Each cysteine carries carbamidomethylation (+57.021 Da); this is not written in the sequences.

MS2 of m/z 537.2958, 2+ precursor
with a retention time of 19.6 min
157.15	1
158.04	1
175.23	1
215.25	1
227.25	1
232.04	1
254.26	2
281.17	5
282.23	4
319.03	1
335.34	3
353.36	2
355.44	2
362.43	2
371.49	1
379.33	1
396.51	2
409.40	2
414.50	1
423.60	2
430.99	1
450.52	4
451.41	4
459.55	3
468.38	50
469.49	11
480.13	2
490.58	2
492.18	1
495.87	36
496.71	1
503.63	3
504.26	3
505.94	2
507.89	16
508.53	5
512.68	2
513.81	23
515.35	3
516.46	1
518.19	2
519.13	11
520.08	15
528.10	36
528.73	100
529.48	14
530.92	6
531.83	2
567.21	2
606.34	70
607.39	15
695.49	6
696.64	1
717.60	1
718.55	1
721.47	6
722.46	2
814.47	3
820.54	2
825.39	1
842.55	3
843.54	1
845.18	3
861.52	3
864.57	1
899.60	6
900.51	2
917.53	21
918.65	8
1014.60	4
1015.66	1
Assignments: 606.34 is y5; 721.47 is y6 +D; 820.54 is y7 +V; 917.53 is y8 +P; 459.55 is y8 2+; 254.26 is b2 +RP; 468.38 is b4 +VD; 695.49 is b6 +VQ; 842.55 is b7 +F; 335.34 is b3-H2O; 451.41 is b4-NH3; 814.47 is a7; 528.73 is p-H2O 2+; 469.49 is b4 isotope; 607.39 is y5 isotope; 696.64 is b6 isotope; 722.46 is y6 isotope; 843.54 is b7 isotope; 918.65 is y8 isotope
Best candidate: RPVDVQFGR 0.99
Chemical formula: C47H76N16O13 | Theoretical neutral mass: 1072.5778 Da | Intensity explained: 56% | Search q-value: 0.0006 | Precursor neutral mass: 1072.577 Da | Order not fixed by the main ion series: V5-Q6, G8-R9

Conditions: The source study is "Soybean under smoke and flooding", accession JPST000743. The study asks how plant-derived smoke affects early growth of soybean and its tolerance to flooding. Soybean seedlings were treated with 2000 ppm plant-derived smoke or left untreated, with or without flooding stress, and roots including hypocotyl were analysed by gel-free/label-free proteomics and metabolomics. The sample: organism: Glycine max. Cleavage enzyme: trypsin. The instrument was LTQ Orbitrap. Fragment m/z values are accurate only to about 0.5.